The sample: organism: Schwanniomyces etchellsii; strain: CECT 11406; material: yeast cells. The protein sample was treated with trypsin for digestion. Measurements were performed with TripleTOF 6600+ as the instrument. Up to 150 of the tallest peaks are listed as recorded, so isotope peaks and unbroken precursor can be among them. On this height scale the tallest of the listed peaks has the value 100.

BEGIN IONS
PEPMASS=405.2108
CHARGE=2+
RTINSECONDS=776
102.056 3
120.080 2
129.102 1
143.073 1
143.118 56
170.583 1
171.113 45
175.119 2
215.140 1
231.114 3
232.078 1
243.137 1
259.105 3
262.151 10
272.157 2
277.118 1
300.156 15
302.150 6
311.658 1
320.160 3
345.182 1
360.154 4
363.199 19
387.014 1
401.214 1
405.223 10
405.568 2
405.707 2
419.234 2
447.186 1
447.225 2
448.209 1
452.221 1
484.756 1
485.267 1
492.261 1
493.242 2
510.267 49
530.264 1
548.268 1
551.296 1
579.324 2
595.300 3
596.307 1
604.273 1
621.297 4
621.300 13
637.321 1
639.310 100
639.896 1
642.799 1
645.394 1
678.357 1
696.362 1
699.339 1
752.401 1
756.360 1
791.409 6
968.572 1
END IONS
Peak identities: 175.119 -> y1; 262.151 -> y2; 363.199 -> y3; 510.267 -> y4; 639.310 -> y5; 320.160 -> y5^2; 171.113 -> b2; 300.156 -> b3; 447.225 -> b4; 548.268 -> b5; 492.261 -> y4-H2O; 493.242 -> y4-NH3; 621.300 -> y5-H2O; 530.264 -> b5-H2O; 143.118 -> a2; 272.157 -> a3; 277.118 -> internal-EF; 102.056 -> E immonium; 120.080 -> F immonium
Top candidate: GLEFTSR
Confidence in the match: confident
Could also be: none in contention
Mods: none | Calculated mass: 808.4079 Da | Error: -1.1 ppm | Share of listed intensity explained: 83% | Bonds covered: 5 of 6 | Measured neutral mass: 808.407 Da | Residues whose order the peaks leave open: G1-L2